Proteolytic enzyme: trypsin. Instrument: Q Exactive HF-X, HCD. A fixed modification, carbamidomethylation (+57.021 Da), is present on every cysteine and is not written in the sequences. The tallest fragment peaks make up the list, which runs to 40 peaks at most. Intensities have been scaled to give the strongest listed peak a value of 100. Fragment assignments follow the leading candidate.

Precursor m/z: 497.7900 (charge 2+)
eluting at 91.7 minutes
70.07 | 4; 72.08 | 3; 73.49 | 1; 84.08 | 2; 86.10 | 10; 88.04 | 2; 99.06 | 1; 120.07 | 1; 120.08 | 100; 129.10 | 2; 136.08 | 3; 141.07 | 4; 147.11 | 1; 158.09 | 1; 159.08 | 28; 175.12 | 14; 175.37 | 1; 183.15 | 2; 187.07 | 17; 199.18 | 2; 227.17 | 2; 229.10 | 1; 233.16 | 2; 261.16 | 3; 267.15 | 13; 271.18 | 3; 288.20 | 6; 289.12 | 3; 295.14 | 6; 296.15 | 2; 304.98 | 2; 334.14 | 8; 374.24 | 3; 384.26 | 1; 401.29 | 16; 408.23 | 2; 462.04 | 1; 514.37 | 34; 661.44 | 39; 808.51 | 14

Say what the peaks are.
mz,ion
175.12,y(1)
288.20,y(2)
401.29,y(3)
514.37,y(4)
661.44,y(5)
808.51,y(6)
187.07,b(2)
334.14,b(3)
158.09,y(1)-NH3
271.18,y(2)-NH3
384.26,y(3)-NH3
88.04,a(1)
159.08,a(2)
199.18,internal LL-CO
227.17,internal LL
233.16,internal FL-CO
261.16,internal FL
267.15,internal FF-CO
295.14,internal FF
374.24,internal FLL
408.23,internal FFL
86.10,Imm-L/I
120.08,Imm-F

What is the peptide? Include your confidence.
DAFFLLLR (confidence 0.99)

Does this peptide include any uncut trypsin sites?
Zero.